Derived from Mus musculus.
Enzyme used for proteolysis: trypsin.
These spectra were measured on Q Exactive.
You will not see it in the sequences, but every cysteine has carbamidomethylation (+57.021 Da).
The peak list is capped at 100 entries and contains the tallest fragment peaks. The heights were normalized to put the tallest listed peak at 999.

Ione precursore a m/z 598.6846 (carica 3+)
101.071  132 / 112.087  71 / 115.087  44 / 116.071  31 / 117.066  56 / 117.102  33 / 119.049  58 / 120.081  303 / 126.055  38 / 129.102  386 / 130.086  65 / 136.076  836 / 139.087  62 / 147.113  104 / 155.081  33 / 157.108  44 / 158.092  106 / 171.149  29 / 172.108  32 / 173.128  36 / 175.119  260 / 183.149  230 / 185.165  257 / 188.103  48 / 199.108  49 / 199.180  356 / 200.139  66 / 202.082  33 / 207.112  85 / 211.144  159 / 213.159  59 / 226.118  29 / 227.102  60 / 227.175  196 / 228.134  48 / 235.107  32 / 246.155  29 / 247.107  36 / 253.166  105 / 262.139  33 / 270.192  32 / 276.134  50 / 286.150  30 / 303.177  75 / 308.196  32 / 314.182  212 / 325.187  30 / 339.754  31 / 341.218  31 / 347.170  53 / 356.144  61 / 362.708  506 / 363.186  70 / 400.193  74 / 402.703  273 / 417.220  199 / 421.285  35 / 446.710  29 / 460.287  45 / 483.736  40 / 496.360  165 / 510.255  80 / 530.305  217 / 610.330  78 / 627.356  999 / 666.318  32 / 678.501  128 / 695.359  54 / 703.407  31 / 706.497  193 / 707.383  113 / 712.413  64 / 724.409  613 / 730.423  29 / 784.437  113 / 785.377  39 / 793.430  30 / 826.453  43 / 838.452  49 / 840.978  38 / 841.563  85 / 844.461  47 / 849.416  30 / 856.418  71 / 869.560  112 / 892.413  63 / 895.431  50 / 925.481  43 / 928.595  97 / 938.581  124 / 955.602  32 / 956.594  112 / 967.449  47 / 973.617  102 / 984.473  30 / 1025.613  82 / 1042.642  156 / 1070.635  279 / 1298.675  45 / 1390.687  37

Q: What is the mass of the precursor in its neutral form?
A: M = (m/z − 1.00728) × 3 = 1793.032 Da.

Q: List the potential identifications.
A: ILIRPLYSNPPLNGAR
P(correct): 0.99

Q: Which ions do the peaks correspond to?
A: 112.09 (imm R-NH3); 136.08 (imm Y); 157.11 (y_1-H2O); 158.09 (y_1-NH3); 175.12 (y_1); 183.15 (int(PL-CO)); 199.18 (a_2); 200.14 (int(LN-CO)); 202.08 (int(SN)); 211.14 (int(PL)); 227.18 (b_2); 228.13 (int(LN)); 246.16 (y_2); 270.19 (int(IR)); 286.15 (y_3-NH3); 303.18 (y_3); 308.20 (int(PPL)); 314.18 (y_6 2+); 325.19 (int(PLN)); 362.71 (y_7 2+); 400.19 (y_4-NH3); 417.22 (y_4); 496.36 (b_4); 530.31 (y_5); 610.33 (y_6-NH3); 627.36 (y_6); 678.50 (a_6); 706.50 (b_6); 707.38 (y_7-NH3); 724.41 (y_7); 784.44 (y_14 2+); 838.45 (y_8); 840.98 (y_15 2+); 841.56 (a_7); 869.56 (b_7); 925.48 (y_9); 928.60 (a_8); 938.58 (b_8-H2O); 956.59 (b_8); 1042.64 (a_9); 1070.64 (b_9); 1298.68 (y_12)

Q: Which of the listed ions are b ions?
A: b2, b4, b6, b7, b8 and b9.